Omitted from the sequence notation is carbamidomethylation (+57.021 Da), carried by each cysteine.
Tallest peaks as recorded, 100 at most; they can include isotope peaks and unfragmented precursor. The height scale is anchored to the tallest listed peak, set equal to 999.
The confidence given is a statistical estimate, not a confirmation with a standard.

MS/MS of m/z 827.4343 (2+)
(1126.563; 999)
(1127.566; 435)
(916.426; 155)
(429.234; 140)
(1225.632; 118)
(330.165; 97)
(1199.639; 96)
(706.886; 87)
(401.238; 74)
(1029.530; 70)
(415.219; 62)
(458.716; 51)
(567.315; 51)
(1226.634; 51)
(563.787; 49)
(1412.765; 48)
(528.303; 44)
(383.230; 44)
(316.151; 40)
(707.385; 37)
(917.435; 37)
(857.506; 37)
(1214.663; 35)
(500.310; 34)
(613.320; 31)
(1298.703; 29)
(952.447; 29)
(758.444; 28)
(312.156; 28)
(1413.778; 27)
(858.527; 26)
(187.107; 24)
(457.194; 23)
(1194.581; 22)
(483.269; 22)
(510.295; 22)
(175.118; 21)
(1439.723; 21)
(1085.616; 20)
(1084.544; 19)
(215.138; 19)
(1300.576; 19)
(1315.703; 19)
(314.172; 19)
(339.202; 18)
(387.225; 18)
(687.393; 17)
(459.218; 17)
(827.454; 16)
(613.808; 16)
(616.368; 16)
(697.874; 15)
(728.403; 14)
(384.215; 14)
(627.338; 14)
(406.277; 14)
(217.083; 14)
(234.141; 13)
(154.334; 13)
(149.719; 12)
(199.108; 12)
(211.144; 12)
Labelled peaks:
y(1): 175.118
y(7): 916.426
y(7)++: 458.716
y(9): 1126.563
y(9)++: 563.787
y(10): 1225.632
y(10)++: 613.320
y(12): 1439.723
b(2): 215.138
b(3): 330.165
b(4): 429.234
b(5): 528.303
b(3)-H2O: 312.156
b(5)-H2O: 510.295
a(4): 401.238
a(5): 500.310
int. PL: 211.144
int. TD: 217.083
int. DVV: 314.172
int. TDV: 316.151
int. LPQ: 339.202
int. TDVV: 415.219
y(7)++ 13C: 459.218
y(7) 13C: 917.435
y(9) 13C: 1127.566
y(10) 13C: 1226.634
Possible sequences:
1. LTDVVPLPQQSWDR - 0.99
Mods: none
Molecular formula: C74H116N20O23
Theoretical neutral mass: 1652.8522 Da
Matched intensity: 72%
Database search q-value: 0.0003
Species: Ferrimicrobium acidiphilum
Termini: one end was not made by the enzyme
Residues the ladder does not order: L1-T2, P6-L7, P8-D13

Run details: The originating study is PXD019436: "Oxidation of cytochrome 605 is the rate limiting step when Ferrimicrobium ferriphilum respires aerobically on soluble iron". This sample is of Ferrimicrobium acidiphilum DSM 19497 origin. The sample: strain: DSM 19497; material: cells. Digestion was done with trypsin. These are HCD spectra acquired on Orbitrap Fusion.